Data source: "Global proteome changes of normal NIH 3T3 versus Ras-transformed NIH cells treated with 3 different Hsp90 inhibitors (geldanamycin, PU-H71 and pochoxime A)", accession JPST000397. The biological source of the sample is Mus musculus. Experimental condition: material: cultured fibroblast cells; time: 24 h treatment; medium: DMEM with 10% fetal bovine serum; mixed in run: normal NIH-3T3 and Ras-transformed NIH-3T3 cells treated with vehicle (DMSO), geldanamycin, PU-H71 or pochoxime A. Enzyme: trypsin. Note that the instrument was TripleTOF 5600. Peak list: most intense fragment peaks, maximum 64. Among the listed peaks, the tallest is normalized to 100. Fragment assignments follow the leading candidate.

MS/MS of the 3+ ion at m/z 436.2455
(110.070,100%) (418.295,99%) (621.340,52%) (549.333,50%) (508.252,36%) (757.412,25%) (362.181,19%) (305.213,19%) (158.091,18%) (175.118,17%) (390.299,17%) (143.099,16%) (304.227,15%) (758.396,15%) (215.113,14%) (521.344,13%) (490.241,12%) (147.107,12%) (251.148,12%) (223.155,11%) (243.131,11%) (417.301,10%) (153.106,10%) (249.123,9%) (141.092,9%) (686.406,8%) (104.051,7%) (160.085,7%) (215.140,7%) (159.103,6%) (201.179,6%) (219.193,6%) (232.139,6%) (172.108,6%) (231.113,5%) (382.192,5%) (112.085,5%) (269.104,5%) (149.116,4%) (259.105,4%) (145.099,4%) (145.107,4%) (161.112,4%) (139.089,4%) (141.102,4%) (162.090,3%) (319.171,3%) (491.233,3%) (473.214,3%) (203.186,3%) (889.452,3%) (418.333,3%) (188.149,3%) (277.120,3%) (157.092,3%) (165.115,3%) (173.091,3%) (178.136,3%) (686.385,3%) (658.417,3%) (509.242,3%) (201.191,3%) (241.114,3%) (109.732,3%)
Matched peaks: y1 (175.118), y2 (232.139), y4 (508.252), y5 (621.340), y6 (758.396), y7 (889.452), b1 (418.295), b2 (549.333), b3 (686.406), y1-NH3 (158.091), y2-NH3 (215.113), y3-NH3 (362.181), y4-H2O (490.241), y4-NH3 (491.233), a1 (390.299), a2 (521.344), internal EF-CO (249.123), internal EF-H2O (259.105), internal EF (277.120), internal MHL (382.192), immonium M (104.051), immonium H (110.070), whole tag (305.213)
Likeliest peptide: (itraq8)-LMHLEFGR (secure)
Chemical formula: C52[13C]7H95N16[15N]O14S
Calculated monoisotopic mass: 1305.7170 Da
Precursor error: -1.8 ppm
From protein: Collagen alpha-3(VI) chain (Col6a3, E9PWQ3)
Location: 1988-1995